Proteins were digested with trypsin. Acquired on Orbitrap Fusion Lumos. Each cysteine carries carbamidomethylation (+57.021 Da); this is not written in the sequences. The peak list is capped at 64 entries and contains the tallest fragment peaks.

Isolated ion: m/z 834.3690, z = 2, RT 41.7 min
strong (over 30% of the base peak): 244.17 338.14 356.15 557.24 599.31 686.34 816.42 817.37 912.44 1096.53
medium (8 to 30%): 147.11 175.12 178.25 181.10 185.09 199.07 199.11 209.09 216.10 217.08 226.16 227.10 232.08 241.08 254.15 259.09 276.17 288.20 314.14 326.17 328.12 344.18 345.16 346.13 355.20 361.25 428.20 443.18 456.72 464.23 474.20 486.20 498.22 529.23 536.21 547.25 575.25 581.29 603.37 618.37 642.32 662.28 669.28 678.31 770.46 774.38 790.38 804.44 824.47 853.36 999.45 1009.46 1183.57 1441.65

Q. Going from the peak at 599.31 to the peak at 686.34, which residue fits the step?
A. They sit 87.03 apart, and that matches serine (S) (residue mass 87.03).

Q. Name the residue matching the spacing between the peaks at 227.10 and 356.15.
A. Gap 129.05: glutamate (E), residue mass 129.04.

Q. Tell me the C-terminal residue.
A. Lysine, i.e. K.

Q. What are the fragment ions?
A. y2 at 244.17, y5 at 599.31, y6 at 686.34, y8 at 912.44, y8++ at 456.72, y10 at 1096.53, y11 at 1183.57, y13 at 1441.65, b2 at 227.10, b3 at 356.15, b6 at 669.28, b8 at 853.36, y2-H2O at 226.16, y3-H2O at 355.20, y5-H2O at 581.29, b2-H2O at 209.09, b3-H2O at 338.14, a2 at 199.11, SP internal at 185.09, ES-H2O internal at 199.07, ES internal at 217.08, EE-H2O internal at 241.08, EE internal at 259.09, ESP internal at 314.14, EES-H2O internal at 328.12, EES internal at 346.13, PEES internal at 443.18, PSPES internal at 498.22

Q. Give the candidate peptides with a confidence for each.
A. EPEESPSPESPEEPK
Match confidence: 0.99

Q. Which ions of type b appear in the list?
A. b2, b3, b6 and b8.